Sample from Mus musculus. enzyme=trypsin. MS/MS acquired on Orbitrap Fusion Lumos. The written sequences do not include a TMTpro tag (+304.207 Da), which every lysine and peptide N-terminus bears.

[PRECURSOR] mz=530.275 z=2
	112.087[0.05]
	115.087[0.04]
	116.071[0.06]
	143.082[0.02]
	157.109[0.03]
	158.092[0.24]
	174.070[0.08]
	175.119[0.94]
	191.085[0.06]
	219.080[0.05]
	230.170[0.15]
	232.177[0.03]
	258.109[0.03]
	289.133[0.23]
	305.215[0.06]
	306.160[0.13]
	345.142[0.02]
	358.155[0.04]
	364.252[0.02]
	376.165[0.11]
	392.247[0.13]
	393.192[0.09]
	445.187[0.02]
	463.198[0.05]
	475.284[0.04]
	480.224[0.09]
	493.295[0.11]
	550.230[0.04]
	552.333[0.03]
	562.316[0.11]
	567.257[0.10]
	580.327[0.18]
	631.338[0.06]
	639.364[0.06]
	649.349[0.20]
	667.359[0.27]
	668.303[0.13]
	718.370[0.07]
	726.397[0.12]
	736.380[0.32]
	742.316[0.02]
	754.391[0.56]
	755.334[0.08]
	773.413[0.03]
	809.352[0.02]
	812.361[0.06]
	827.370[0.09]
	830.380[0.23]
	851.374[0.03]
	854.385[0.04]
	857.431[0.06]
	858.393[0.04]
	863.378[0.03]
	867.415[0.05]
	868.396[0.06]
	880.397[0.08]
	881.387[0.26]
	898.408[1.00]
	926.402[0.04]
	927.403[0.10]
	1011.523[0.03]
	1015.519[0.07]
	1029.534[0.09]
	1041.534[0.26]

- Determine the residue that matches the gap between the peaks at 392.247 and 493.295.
  Difference 101.048, in line with threonine (T) (residue mass 101.048).

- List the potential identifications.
  STSSSMR (prob. 0.99)

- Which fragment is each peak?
  112.087 = R-NH3 immonium, 157.109 = y_1-H2O, 158.092 = y_1-NH3, 175.119 = y_1, 191.085 = internal SM-CO, 219.080 = internal SM, 289.133 = y_2-NH3, 305.215 = tag ion, 306.160 = y_2, 364.252 = a_1, 376.165 = y_3-NH3, 392.247 = b_1, 393.192 = y_3, 463.198 = y_4-NH3, 475.284 = b_2-H2O, 480.224 = y_4, 493.295 = b_2, 550.230 = y_5-NH3, 552.333 = a_3, 562.316 = b_3-H2O, 567.257 = y_5, 580.327 = b_3, 639.364 = a_4, 649.349 = b_4-H2O, 667.359 = b_4, 668.303 = y_6, 726.397 = a_5, 736.380 = b_5-H2O, 754.391 = b_5, 867.415 = b_6-H2O

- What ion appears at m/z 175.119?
  m/z 175.119 is y_1: the last residue (R), charge 1+.

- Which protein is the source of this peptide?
  Keratin, type II cytoskeletal 1 (Krt1, P04104), residues 34 to 40.